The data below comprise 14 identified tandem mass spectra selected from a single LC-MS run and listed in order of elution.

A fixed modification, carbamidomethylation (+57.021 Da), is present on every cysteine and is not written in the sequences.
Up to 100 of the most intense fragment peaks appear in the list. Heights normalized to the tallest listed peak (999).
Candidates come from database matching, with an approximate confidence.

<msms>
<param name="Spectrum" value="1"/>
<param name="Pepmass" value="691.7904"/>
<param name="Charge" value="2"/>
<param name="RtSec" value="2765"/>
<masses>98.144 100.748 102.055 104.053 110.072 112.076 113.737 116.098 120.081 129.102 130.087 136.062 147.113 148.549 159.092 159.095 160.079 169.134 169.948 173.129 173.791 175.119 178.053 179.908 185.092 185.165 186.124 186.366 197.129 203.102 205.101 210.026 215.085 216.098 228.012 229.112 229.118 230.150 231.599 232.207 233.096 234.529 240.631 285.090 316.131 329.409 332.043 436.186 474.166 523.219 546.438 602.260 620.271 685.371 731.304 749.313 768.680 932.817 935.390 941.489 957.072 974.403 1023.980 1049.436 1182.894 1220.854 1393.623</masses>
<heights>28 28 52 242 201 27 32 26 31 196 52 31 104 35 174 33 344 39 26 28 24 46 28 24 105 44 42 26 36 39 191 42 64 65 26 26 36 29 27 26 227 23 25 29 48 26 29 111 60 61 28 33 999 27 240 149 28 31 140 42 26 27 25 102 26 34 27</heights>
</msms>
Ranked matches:
#1 MTTNWEPSCEK [99%]
Modifications: only the fixed ones
Calculated monoisotopic mass: 1381.5642 Da
Intensity explained: 65%
Bond coverage: 8 of 10
Order taken from the database: M1-T2, C9-E10
Labelled peaks:
147.113,y1+
436.186,y3+
523.219,y4+
620.271,y5+
749.313,y6+
935.390,y7+
1049.436,y8+
233.096,b2+
129.102,y1-H2O+
130.087,y1-NH3+
602.260,y5-H2O+
731.304,y6-H2O+
215.085,b2-H2O+
316.131,b3-H2O+
205.101,a2+
185.092,int(PS)
203.102,int(TT)
216.098,int(TN)
474.166,int(EPSC)
102.055,imm E
104.053,imm M
159.092,imm W

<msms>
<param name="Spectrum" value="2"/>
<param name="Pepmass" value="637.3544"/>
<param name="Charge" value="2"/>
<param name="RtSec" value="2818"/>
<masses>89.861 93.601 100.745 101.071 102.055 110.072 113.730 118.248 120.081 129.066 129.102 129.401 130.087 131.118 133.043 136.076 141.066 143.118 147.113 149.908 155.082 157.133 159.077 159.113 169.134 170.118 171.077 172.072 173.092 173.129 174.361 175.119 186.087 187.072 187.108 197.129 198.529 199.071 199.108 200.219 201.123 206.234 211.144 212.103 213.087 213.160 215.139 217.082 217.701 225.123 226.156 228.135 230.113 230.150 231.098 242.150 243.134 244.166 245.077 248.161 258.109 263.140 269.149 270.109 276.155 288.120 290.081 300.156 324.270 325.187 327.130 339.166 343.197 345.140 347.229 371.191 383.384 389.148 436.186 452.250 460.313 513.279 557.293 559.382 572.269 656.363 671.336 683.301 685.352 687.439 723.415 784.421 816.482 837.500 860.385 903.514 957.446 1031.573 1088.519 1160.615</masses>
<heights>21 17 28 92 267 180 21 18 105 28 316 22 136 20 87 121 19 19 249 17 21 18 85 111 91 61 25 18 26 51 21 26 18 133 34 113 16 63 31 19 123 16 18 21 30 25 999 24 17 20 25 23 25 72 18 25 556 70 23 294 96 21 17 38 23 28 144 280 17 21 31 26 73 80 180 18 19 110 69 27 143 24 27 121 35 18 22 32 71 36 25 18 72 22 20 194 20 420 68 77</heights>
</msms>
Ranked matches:
#1 LEGASEQVLVTK [99%]
Modifications: none
Calculated monoisotopic mass: 1272.6925 Da
Intensity explained: 69%
Bond coverage: 11 of 11
Order taken from the database: none
Labelled peaks:
147.113,y1+
248.161,y2+
347.229,y3+
460.313,y4+
559.382,y5+
687.439,y6+
816.482,y7+
903.514,y8+
1031.573,y10+
1160.615,y11+
243.134,b2+
300.156,b3+
371.191,b4+
129.102,y1-H2O+
130.087,y1-NH3+
230.150,y2-H2O+
225.123,b2-H2O+
215.139,a2+
343.197,a4+
129.066,int(GA)
141.066,int(AS-H2O)
159.077,int(AS)
173.129,int(VT-CO)
187.072,int(EG)
199.071,int(SE-H2O)
201.123,int(VT)
213.160,int(VL)
217.082,int(SE)
228.135,int(QV)
230.113,int(EQ-CO)
258.109,int(EQ)
270.109,int(ASE-H2O)
288.120,int(ASE)
327.130,int(SEQ-H2O)
345.140,int(SEQ)
101.071,imm Q
102.055,imm E

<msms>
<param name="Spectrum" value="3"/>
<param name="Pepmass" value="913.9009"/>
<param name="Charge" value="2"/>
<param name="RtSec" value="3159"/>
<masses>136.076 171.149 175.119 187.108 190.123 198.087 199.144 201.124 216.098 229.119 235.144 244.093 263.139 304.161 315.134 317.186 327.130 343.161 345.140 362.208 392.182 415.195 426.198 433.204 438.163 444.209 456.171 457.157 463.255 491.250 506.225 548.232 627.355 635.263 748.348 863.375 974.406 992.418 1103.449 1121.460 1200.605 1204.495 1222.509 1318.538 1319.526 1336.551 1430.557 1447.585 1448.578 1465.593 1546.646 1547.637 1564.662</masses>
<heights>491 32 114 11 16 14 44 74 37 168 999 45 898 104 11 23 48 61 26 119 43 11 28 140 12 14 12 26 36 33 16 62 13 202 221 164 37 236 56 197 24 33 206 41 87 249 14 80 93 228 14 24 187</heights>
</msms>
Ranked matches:
#1 YVVENTEEDLSDEER [99%]
Modifications: none
Calculated monoisotopic mass: 1825.7854 Da
Intensity explained: 96%
Bond coverage: 13 of 14
Order taken from the database: Y1-V2
Labelled peaks:
175.119,y1+
304.161,y2+
433.204,y3+
548.232,y4+
635.263,y5+
748.348,y6+
863.375,y7+
992.418,y8+
1121.460,y9+
1222.509,y10+
1336.551,y11+
1465.593,y12+
1564.662,y13+
263.139,b2+
362.208,b3+
491.250,b4+
415.195,y3-H2O+
974.406,y8-H2O+
1103.449,y9-H2O+
1204.495,y10-H2O+
1318.538,y11-H2O+
1319.526,y11-NH3+
1447.585,y12-H2O+
1448.578,y12-NH3+
1546.646,y13-H2O+
1547.637,y13-NH3+
235.144,a2+
463.255,a4+
171.149,int(VV-CO)
198.087,int(NT-H2O)
199.144,int(VV)
201.124,int(LS)
216.098,int(NT)
229.119,int(VE)
244.093,int(EN)
327.130,int(ENT-H2O)
343.161,int(VEN)
345.140,int(ENT)
444.209,int(VENT)
136.076,imm Y

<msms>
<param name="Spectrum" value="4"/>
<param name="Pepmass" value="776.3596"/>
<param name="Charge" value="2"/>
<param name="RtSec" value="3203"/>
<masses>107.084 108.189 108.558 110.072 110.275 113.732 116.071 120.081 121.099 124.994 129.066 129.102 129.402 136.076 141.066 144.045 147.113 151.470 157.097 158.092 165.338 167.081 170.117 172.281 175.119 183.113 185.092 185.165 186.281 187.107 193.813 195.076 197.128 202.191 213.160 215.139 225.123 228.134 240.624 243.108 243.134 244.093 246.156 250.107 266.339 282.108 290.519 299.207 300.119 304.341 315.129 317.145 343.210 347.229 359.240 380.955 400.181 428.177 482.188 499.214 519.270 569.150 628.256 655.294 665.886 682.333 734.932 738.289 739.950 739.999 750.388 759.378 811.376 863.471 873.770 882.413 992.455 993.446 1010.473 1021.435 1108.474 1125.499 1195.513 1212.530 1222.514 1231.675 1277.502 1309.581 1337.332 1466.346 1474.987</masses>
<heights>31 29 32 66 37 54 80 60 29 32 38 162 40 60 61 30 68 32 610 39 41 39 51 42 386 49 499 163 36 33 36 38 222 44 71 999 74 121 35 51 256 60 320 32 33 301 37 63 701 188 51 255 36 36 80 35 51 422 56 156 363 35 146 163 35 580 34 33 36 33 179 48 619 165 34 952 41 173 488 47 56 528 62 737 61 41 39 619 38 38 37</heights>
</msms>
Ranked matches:
#1 ELPSDQAEYCIAR [99%]
Modifications: only the fixed ones
Calculated monoisotopic mass: 1550.7035 Da
Intensity explained: 74%
Bond coverage: 11 of 12
Order taken from the database: E1-L2
Labelled peaks:
175.119,y1+
246.156,y2+
359.240,y3+
519.270,y4+
682.333,y5+
811.376,y6+
882.413,y7+
1010.473,y8+
1125.499,y9+
1212.530,y10+
1309.581,y11+
655.294,y11++
243.134,b2+
158.092,y1-NH3+
992.455,y8-H2O+
993.446,y8-NH3+
1108.474,y9-NH3+
1195.513,y10-NH3+
225.123,b2-H2O+
215.139,a2+
157.097,int(PS-CO)
167.081,int(PS-H2O)
185.092,int(PS)
244.093,int(DQ)
282.108,int(PSD-H2O)
300.119,int(PSD)
315.129,int(DQA)
428.177,int(PSDQ)
499.214,int(PSDQA)
628.256,int(PSDQAE)
136.076,imm Y

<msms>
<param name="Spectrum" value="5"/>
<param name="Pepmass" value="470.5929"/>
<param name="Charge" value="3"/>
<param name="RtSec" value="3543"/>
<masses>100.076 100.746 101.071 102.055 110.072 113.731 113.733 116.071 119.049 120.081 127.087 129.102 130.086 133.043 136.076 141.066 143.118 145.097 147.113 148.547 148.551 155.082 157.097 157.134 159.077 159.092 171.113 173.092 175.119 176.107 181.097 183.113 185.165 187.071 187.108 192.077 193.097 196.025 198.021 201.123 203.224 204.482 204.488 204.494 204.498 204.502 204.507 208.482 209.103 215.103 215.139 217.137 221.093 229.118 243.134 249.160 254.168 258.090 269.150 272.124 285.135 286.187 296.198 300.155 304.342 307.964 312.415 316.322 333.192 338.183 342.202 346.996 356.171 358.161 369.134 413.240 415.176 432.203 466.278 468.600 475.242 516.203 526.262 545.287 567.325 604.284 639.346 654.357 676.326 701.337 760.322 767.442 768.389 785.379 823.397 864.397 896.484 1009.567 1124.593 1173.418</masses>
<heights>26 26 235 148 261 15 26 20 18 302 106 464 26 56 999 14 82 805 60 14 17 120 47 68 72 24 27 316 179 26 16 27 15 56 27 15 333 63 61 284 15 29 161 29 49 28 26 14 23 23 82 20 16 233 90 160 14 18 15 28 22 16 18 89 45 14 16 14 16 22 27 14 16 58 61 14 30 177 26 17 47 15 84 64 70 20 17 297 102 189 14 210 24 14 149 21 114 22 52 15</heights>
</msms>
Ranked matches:
#1 TALDIEISTYRK [99%]
Modifications: none
Calculated monoisotopic mass: 1408.7562 Da
Intensity explained: 45%
Bond coverage: 9 of 11
Order taken from the database: T1-A2, Y10-R11
Labelled peaks:
147.113,y1+
466.278,y3+
567.325,y4+
654.357,y5+
767.442,y6+
896.484,y7+
1009.567,y8+
1124.593,y9+
173.092,b2+
129.102,y1-H2O+
130.086,y1-NH3+
286.187,y2-NH3+
155.082,b2-H2O+
145.097,a2+
300.155,int(ALD)
342.202,int(LDI)
358.161,int(DIE)
413.240,int(ALDI)
102.055,imm E
136.076,imm Y

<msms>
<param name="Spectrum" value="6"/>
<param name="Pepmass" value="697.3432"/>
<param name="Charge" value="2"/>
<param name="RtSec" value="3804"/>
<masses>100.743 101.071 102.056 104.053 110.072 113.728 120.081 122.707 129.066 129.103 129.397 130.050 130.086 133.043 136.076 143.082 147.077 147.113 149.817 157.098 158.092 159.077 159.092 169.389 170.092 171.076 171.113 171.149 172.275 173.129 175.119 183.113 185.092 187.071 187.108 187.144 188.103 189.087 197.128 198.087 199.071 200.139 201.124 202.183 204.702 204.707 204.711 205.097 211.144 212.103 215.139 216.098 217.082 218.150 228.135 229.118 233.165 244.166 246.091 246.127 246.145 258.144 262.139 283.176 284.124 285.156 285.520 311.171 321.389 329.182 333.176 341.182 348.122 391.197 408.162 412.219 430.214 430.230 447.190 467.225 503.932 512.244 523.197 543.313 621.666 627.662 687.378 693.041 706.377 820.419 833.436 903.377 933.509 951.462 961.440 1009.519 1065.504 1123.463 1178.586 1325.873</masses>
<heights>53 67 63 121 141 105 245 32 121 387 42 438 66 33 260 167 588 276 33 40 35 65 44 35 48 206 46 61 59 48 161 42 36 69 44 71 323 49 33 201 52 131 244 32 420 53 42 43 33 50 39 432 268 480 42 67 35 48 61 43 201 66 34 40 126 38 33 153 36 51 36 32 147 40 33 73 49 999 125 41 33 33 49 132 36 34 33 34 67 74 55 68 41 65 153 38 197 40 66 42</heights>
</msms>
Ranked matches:
#1 NTLNMNYLPDAK [98%]
Modifications: none
Calculated monoisotopic mass: 1392.6708 Da
Intensity explained: 46%
Bond coverage: 10 of 11
Order taken from the database: N1-T2
Labelled peaks:
147.113,y1+
218.150,y2+
333.176,y3+
430.230,y4+
543.313,y5+
706.377,y6+
820.419,y7+
951.462,y8+
1065.504,y9+
1178.586,y10+
216.098,b2+
329.182,b3+
129.103,y1-H2O+
130.086,y1-NH3+
200.139,y2-H2O+
201.124,y2-NH3+
412.219,y4-H2O+
467.225,y8-H2O++
198.087,b2-H2O+
199.071,b2-NH3+
311.171,b3-H2O+
188.103,a2+
284.124,int(PDA)
391.197,int(NYL)
523.197,int(NMNY)
104.053,imm M
136.076,imm Y

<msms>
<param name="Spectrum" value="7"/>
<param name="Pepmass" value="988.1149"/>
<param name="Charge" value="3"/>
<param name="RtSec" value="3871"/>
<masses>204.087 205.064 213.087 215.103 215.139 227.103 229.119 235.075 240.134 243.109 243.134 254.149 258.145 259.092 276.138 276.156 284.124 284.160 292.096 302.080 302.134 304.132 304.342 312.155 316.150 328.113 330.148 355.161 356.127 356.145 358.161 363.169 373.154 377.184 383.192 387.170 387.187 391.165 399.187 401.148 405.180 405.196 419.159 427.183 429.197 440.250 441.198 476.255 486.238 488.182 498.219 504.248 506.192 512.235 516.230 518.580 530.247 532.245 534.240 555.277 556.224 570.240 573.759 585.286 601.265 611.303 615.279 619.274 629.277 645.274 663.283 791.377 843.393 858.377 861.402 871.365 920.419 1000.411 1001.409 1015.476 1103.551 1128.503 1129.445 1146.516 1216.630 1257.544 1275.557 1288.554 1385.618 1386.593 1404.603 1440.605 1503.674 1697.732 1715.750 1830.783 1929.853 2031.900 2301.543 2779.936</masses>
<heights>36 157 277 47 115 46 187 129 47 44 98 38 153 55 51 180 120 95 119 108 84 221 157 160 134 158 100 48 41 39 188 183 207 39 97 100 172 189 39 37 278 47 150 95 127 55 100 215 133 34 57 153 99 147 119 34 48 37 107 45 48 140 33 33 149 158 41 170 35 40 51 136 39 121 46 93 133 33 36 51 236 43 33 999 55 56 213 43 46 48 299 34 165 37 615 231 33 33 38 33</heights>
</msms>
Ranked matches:
#1 LSM[Oxidation]GVDLEATVDPDVEEPEEKEEEEK [99%]
Modifications: oxidation on M3
Calculated monoisotopic mass: 2961.3172 Da
Intensity explained: 77%
Bond coverage: 17 of 25
Order taken from the database: L1-G4, L7-E8, A9-T10, P13-D14, P18-E19, E25-K26
Labelled peaks:
276.156,y2+
405.196,y3+
534.240,y4+
663.283,y5+
791.377,y6+
920.419,y7+
1146.516,y9+
573.759,y9++
1275.557,y10+
1404.603,y11+
1503.674,y12+
1715.750,y14+
858.377,y14++
1830.783,y15+
1929.853,y16+
405.180,b4+
504.248,b5+
619.274,b6+
861.402,b8+
258.145,y2-H2O+
387.187,y3-H2O+
516.230,y4-H2O+
645.274,y5-H2O+
1128.503,y9-H2O+
1257.544,y10-H2O+
629.277,y10-H2O++
1386.593,y11-H2O+
1697.732,y14-H2O+
284.160,b3-CH4SO+
330.148,b3-H2O+
387.170,b4-H2O+
440.250,b5-CH4SO+
486.238,b5-H2O+
555.277,b6-CH4SO+
601.265,b6-H2O+
843.393,b8-H2O+
1015.476,b10-H2O+
377.184,a4+
476.255,a5+
205.064,int(M[Oxidation]G)
213.087,int(DP)
215.103,int(VD)
215.139,int(LE-CO)
227.103,int(EP)
229.119,int(DL)
235.075,int(SM[Oxidation])
243.134,int(LE)
259.092,int(EE)
284.124,int(EAT-H2O)
292.096,int(SM[Oxidation]G)
302.134,int(EAT)
304.132,int(M[Oxidation]GV)
312.155,int(VDP)
316.150,int(TVD)
328.113,int(DPD)
356.145,int(EEP)
358.161,int(DLE)
391.165,int(SM[Oxidation]GV)
419.159,int(M[Oxidation]GVD)
427.183,int(VDPD)
429.197,int(DLEA)
441.198,int(PDVE)
570.240,int(PDVEE)

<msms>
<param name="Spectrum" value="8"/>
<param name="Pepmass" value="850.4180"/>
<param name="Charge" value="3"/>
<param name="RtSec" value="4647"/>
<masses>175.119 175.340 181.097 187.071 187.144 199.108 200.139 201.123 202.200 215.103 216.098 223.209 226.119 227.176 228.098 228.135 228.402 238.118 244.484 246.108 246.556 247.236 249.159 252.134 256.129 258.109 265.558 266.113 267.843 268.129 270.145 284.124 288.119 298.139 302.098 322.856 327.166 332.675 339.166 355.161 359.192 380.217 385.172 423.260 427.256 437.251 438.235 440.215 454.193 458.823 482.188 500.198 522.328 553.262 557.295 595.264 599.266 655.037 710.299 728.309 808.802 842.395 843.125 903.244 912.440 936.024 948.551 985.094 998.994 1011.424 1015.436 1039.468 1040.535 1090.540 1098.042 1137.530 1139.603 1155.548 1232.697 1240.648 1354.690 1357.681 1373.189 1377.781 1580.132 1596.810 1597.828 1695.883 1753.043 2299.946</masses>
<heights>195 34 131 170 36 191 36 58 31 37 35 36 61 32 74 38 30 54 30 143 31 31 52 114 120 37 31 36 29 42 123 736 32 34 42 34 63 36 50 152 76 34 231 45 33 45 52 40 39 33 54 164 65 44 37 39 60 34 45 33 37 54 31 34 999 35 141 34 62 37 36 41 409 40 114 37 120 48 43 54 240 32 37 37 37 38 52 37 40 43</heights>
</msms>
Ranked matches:
#1 DAPAPTADDVELNTVKPFCAYVR [99%]
Modifications: only the fixed ones
Calculated monoisotopic mass: 2548.2268 Da
Intensity explained: 67%
Bond coverage: 13 of 22
Order taken from the database: D1-A2, P5-T6, A7-D9, E11-L12, P17-A20, Y21-V22
Labelled peaks:
175.119,y1+
437.251,y3+
912.440,y7+
1040.535,y8+
1139.603,y9+
1240.648,y10+
1354.690,y11+
1596.810,y13+
1695.883,y14+
998.994,y17++
1098.042,y19++
187.071,b2+
284.124,b3+
355.161,b4+
553.262,b6+
266.113,b3-H2O+
256.129,a3+
327.166,a4+
181.097,int(PT-H2O)
199.108,int(PT)
200.139,int(LN-CO)
201.123,int(TV)
215.103,int(DV)
216.098,int(NT)
228.135,int(LN)
252.134,int(APT-H2O)
270.145,int(APT)
288.119,int(TAD)
302.098,int(ADD)
385.172,int(PTAD)
438.235,int(PAPTA)
500.198,int(PTADD)
599.266,int(PTADDV)

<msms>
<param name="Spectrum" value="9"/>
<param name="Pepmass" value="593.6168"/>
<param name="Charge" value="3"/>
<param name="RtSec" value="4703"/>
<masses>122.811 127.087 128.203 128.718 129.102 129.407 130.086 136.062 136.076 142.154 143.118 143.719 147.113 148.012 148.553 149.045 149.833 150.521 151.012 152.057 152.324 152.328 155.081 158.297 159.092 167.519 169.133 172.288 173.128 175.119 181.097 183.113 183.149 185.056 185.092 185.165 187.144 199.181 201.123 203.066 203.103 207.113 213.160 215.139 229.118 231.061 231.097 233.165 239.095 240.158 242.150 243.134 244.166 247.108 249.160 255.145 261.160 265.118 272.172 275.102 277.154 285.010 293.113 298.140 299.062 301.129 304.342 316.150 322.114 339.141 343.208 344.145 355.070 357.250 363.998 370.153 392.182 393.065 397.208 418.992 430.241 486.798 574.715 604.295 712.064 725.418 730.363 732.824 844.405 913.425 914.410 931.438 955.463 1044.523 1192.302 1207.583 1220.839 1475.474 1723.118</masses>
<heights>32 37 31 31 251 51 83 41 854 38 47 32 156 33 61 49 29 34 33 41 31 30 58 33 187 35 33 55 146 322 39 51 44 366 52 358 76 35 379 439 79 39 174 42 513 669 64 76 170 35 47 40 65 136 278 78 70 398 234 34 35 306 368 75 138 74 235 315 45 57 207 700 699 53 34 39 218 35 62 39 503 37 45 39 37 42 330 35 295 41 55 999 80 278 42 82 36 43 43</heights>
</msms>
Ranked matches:
#1 DDLVEYISNHYSAPR [99%]
Modifications: none
Calculated monoisotopic mass: 1777.8271 Da
Intensity explained: 65%
Bond coverage: 11 of 14
Order taken from the database: V4-E5, H10-Y11
Labelled peaks:
175.119,y1+
272.172,y2+
343.208,y3+
430.241,y4+
730.363,y6+
844.405,y7+
931.438,y8+
1044.523,y9+
1207.583,y10+
604.295,y10++
231.061,b2+
344.145,b3+
255.145,y2-NH3+
207.113,y4-NH3++
913.425,y8-H2O+
914.410,y8-NH3+
203.066,a2+
316.150,a3+
173.128,int(IS-CO)
183.113,int(IS-H2O)
185.165,int(LV-CO)
201.123,int(IS)
213.160,int(LV)
229.118,int(DL)
249.160,int(YI-CO)
265.118,int(EY-CO)
275.102,int(EY-H2O)
277.154,int(YI)
293.113,int(EY)
301.129,int(HY)
339.141,int(SNH)
392.182,int(VEY)
136.076,imm Y

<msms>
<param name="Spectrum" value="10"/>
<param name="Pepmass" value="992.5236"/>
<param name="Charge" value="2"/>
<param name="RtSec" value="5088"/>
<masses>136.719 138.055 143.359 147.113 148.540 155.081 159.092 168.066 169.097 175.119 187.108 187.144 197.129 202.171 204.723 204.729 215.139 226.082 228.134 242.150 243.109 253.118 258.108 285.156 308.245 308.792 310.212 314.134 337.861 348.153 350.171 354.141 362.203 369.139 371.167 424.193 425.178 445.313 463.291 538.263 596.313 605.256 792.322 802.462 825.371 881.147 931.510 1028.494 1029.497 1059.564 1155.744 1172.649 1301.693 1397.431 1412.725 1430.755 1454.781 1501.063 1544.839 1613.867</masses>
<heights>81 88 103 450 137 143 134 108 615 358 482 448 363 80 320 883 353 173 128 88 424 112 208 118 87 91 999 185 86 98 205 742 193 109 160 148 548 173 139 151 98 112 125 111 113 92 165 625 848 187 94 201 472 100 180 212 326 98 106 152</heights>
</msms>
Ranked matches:
#1 QNQALQELQEEIDGLKK [99%]
Modifications: none
Calculated monoisotopic mass: 1983.0273 Da
Intensity explained: 30%
Bond coverage: 9 of 16
Order taken from the database: Q1-N2, A4-Q6, E11-D13, G14-K16
Labelled peaks:
147.113,y1+
445.313,y4+
802.462,y7+
931.510,y8+
1059.564,y9+
1172.649,y10+
1301.693,y11+
1613.867,y14+
243.109,b2+
371.167,b3+
1412.725,y12-NH3+
226.082,b2-NH3+
354.141,b3-NH3+
424.193,b4-H2O+
425.178,b4-NH3+
538.263,b5-NH3+

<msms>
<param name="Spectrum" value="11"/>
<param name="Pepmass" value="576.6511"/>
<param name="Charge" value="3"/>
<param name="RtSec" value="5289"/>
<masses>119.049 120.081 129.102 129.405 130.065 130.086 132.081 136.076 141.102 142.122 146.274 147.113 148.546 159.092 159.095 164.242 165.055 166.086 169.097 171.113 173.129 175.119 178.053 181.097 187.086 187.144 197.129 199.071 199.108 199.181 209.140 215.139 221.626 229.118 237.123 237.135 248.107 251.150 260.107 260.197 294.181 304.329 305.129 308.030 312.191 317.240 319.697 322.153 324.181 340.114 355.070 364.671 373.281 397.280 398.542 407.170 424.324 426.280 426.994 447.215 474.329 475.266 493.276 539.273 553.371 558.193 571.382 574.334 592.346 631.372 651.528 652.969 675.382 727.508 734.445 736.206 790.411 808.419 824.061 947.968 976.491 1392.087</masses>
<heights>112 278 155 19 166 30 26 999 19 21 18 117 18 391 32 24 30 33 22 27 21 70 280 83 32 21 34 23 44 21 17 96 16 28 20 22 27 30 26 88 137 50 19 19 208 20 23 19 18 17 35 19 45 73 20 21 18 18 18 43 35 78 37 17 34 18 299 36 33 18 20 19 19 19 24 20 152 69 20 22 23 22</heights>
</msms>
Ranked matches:
#1 ELLHVTDWYPTLIK [99%]
Modifications: none
Calculated monoisotopic mass: 1726.9294 Da
Intensity explained: 62%
Bond coverage: 9 of 13
Order taken from the database: E1-H4, T6-D7
Labelled peaks:
147.113,y1+
260.197,y2+
373.281,y3+
187.144,y3++
474.329,y4+
571.382,y5+
734.445,y6+
493.276,b4+
592.346,b5+
808.419,b7+
129.102,y1-H2O+
130.086,y1-NH3+
553.371,y5-H2O+
475.266,b4-H2O+
574.334,b5-H2O+
675.382,b6-H2O+
790.411,b7-H2O+
976.491,b8-H2O+
215.139,a2+
171.113,int(PT-CO)
181.097,int(PT-H2O)
199.108,int(PT)
209.140,int(HV-CO)
237.135,int(HV)
251.150,int(LH)
294.181,int(PTL-H2O)
312.191,int(PTL)
136.076,imm Y
159.092,imm W

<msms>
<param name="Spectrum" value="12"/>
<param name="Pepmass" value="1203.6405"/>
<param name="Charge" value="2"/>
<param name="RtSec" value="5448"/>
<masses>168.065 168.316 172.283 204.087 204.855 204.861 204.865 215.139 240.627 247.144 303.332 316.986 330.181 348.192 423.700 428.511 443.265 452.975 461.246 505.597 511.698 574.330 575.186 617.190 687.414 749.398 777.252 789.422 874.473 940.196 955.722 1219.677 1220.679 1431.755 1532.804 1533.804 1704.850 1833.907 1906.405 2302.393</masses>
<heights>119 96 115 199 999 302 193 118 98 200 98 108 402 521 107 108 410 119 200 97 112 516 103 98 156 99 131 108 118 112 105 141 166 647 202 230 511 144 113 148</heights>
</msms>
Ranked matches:
#1 FVTLLQGDTPDQQYLILNTAR [90%]
Modifications: none
Calculated monoisotopic mass: 2405.2591 Da
Intensity explained: 53%
Bond coverage: 9 of 20
Order taken from the database: F1-V2, L4-Q6, G7-D8, P10-D11, Q12-L15, N18-R21
Labelled peaks:
461.246,y4+
574.330,y5+
687.414,y6+
1219.677,y10+
1431.755,y12+
1532.804,y13+
1704.850,y15+
247.144,b2+
348.192,b3+
874.473,b8+
330.181,b3-H2O+
443.265,b4-H2O+
215.139,int(TL)
1220.679,y10+ isotope
1533.804,y13+ isotope

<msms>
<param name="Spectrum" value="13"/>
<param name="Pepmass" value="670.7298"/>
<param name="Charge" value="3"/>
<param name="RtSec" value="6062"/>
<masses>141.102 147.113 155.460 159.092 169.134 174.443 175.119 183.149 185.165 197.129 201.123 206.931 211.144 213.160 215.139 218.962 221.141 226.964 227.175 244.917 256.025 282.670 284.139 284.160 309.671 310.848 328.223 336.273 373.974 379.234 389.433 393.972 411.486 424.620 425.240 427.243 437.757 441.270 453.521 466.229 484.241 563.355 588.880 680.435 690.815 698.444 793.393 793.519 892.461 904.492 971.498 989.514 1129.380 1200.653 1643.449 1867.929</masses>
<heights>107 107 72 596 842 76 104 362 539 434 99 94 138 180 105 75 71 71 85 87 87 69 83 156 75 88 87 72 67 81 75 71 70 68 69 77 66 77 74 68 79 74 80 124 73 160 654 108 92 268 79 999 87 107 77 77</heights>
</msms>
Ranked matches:
#1 VLLSTLAIPIPVSLSETEK [90%]
Modifications: none
Calculated monoisotopic mass: 2009.1660 Da
Intensity explained: 36%
Bond coverage: 6 of 18
Order taken from the database: V1-L2, L3-A7, I8-I10, S13-E18
Labelled peaks:
147.113,y1+
793.393,y7+
892.461,y8+
989.514,y9+
213.160,b2+
698.444,b7+
971.498,y9-H2O+
680.435,b7-H2O+
793.519,b8-H2O+
185.165,a2+
284.160,int(PVS)

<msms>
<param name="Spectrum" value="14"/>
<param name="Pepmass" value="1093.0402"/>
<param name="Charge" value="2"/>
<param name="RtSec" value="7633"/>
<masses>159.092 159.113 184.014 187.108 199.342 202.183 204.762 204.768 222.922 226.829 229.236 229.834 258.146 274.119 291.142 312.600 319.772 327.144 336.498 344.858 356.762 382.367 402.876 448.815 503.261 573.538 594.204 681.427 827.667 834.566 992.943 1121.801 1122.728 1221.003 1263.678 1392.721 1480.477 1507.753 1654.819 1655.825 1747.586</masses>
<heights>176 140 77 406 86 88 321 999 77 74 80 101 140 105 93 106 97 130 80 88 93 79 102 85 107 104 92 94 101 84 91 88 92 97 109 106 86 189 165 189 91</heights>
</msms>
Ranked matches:
#1 SVASWFDEDGTLLFDILEK [90%]
Modifications: none
Calculated monoisotopic mass: 2184.0627 Da
Intensity explained: 28%
Bond coverage: 6 of 18
Order taken from the database: S1-V2, S4-W5, D9-K19
Labelled peaks:
1263.678,y11+
1392.721,y12+
1507.753,y13+
1654.819,y14+
187.108,b2+
258.146,b3+
159.113,a2+
159.092,imm W
1655.825,y14+ isotope

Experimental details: Digestion: trypsin. MS used: Q Exactive.